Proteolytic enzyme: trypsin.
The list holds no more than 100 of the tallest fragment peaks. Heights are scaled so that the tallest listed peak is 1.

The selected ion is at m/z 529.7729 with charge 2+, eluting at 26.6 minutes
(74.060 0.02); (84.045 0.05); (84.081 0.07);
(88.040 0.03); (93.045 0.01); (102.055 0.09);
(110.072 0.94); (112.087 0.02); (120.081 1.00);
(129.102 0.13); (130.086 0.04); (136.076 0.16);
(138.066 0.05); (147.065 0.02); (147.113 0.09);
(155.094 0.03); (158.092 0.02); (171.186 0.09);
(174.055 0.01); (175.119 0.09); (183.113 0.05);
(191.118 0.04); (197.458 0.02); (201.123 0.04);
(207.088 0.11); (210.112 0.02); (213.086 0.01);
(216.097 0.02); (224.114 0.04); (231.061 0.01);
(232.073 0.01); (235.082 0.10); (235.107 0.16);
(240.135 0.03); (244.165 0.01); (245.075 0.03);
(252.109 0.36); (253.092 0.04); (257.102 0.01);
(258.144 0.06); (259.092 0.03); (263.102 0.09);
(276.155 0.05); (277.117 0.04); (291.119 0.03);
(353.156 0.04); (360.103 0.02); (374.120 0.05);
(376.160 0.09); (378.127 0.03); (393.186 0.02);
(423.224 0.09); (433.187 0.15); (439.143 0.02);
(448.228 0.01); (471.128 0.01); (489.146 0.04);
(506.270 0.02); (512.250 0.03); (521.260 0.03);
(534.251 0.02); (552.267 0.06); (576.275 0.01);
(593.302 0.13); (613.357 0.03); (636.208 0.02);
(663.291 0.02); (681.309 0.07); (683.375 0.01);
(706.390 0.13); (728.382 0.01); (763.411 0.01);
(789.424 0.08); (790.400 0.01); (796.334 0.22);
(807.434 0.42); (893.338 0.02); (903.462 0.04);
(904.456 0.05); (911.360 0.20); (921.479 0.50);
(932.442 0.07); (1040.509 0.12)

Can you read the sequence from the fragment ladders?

Precursor record: m/z 529.7729 | charge 2+ | neutral mass 1057.531 Da.

y series, C-terminal residue first, counted from water plus a proton (19.018):
y1 175.119: +156.101 = R
y 393.186: +218.067 = a gap, perhaps A + M(+15.99), or M + S
y 506.270: +113.084 = L/I
y 593.302: +87.032 = S
y 706.390: +113.088 = L/I
y 807.434: +101.044 = T
y 921.479: +114.045 = N
Going from the last y ion to the whole peptide (MH+): 137.06 = H

From the N-terminus, the b series, with one proton (1.007) as its origin:
b2 252.109: +251.102 = a gap, perhaps H + N
b3 353.156: +101.047 = T

That gives HNTLSL{218.067}R; these steps do not settle the rest. L is written for L/I.

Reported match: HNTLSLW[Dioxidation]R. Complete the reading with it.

Gap 218.067 -> W[Dioxidation] (218.069)
Total: 1057.530 Da calculated, 1057.531 Da from the precursor.

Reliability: fairly confident, 90%
Labelled peaks: [(74.060, "immonium T"), (110.072, "immonium H"), (112.087, "immonium R-NH3"), (158.092, "y1-NH3"), (175.119, "y1"), (183.113, "internal-LS-H2O"), (201.123, "internal-LS"), (216.097, "internal-NT"), (224.114, "a2"), (235.082, "b2-NH3"), (252.109, "b2"), (353.156, "b3"), (376.160, "y2-NH3"), (393.186, "y2"), (448.228, "b4-H2O"), (506.270, "y3"), (521.260, "parent-NH3^2+"), (576.275, "y4-NH3"), (593.302, "y4"), (706.390, "y5"), (789.424, "y6-H2O"), (790.400, "y6-NH3"), (807.434, "y6"), (903.462, "y7-H2O"), (904.456, "y7-NH3"), (921.479, "y7")]